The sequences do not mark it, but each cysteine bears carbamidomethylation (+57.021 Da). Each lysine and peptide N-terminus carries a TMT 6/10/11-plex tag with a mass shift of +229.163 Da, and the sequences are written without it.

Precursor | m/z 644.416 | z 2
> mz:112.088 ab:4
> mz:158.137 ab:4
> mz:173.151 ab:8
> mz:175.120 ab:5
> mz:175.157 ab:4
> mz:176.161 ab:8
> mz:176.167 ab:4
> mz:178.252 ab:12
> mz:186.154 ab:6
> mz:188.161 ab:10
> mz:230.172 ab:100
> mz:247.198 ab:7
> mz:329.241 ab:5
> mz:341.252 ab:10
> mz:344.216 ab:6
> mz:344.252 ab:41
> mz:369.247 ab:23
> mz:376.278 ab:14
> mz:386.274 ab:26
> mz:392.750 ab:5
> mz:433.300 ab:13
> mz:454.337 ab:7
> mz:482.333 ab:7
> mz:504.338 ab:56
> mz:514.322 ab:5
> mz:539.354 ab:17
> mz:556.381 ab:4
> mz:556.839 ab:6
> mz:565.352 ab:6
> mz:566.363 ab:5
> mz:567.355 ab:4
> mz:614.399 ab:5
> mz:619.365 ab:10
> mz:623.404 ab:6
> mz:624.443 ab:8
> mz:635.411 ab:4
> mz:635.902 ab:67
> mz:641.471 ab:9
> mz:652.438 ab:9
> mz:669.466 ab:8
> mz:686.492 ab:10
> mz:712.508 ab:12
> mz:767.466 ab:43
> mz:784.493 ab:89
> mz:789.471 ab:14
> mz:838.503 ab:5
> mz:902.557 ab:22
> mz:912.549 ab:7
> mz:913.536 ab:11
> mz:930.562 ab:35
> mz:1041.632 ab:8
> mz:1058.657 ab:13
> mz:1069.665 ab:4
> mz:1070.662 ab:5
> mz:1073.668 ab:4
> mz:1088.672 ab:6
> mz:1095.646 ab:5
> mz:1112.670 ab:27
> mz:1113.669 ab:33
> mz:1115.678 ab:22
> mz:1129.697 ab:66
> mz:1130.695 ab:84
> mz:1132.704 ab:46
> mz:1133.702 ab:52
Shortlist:
1) RLGIDAGK | 99%
Mods: only the fixed ones | Molecular formula: C51[13C]8H104N14[15N]2O15 | Monoisotopic mass: 1286.8076 Da | Intensity explained: 45% | Bonds covered: 7 of 7 | From protein: Beta-ketoacyl-[acyl-carrier-protein] synthase III (fabH, B8FRS6) | Position in protein: 266-273 | Organism: Desulfitobacterium hafniense | Measured neutral mass: 1286.817 Da | Order taken from the database: none
Fragment matches: immonium R-17 112.09 | tag ion 230.17 | y1 376.28 | b1 386.27 | b5^2+ 392.75 | y2 433.30 | b2-17 482.33 | y3 504.34 | b3-17 539.35 | b3 556.38 | y4 619.37 | precursor-18^2+ 635.41 | precursor-17^2+ 635.90 | a4 641.47 | b4-17 652.44 | b4 669.47 | b5-17 767.47 | b5 784.49 | y6 789.47 | b6-17 838.50 | y7 902.56 | b7 912.55

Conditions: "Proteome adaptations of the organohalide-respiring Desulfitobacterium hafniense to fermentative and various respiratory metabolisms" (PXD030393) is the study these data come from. Species: Desulfitobacterium hafniense DCB-2. Experimental condition: strain: DCB-2; material: cells; extract: OFF-Gel peptide fraction; fraction: 12. The peptides come from proteins digested with trypsin. The peptide ions were fragmented by HCD; the mass spectrometer was Orbitrap Fusion Lumos.